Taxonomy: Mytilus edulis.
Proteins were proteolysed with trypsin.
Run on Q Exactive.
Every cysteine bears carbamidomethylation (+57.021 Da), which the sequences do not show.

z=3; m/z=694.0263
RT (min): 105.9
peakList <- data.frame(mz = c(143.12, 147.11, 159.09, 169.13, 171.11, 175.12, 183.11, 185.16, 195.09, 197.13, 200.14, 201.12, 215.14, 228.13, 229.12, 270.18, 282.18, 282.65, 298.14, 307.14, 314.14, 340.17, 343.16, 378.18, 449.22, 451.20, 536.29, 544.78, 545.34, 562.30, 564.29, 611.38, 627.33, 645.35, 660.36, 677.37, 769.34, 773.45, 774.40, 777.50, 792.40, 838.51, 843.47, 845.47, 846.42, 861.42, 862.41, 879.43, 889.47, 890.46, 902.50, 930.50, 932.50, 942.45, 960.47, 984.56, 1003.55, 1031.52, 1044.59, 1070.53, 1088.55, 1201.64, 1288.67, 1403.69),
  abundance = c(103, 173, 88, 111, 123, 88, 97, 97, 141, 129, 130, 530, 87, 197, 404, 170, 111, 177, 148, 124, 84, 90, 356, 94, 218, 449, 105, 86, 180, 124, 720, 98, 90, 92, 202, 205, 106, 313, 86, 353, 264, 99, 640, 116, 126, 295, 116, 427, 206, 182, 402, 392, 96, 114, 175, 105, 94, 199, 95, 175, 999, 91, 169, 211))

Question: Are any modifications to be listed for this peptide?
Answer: No, nothing to report.

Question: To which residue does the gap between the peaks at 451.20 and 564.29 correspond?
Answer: With a residue mass of 113.08, leucine or isoleucine (L/I) matches the gap of 113.09.

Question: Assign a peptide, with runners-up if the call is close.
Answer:
* HGQQLIDSLGEEIDRIEK (confidence 0.99)

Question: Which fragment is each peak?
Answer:
1088.55  y9
564.29  b5
201.12  internal-SL
451.20  b4
879.43  b8
902.50  y7
773.45  y6
861.42  b8-18
792.40  b7
1403.69  y12
677.37  b6
660.36  y5
1031.52  y8
545.34  y4
282.65  b5^2
1070.53  y9-18
147.11  y1
1288.67  y11
195.09  b2
846.42  b15^2
171.11  internal-LG
862.41  b8-17
536.29  a5
143.12  internal-LG-28
183.11  internal-SL-18
1201.64  y10
544.78  y9^2
314.14  internal-GQQ
Probably co-isolated: DLNLSPALIAACK, charge 2, m/z 693.38; its peaks: b2 229.12, y2 307.14, b3 343.16, y3 378.18, y4 449.22, y5 562.30, y8 843.47, y9 930.50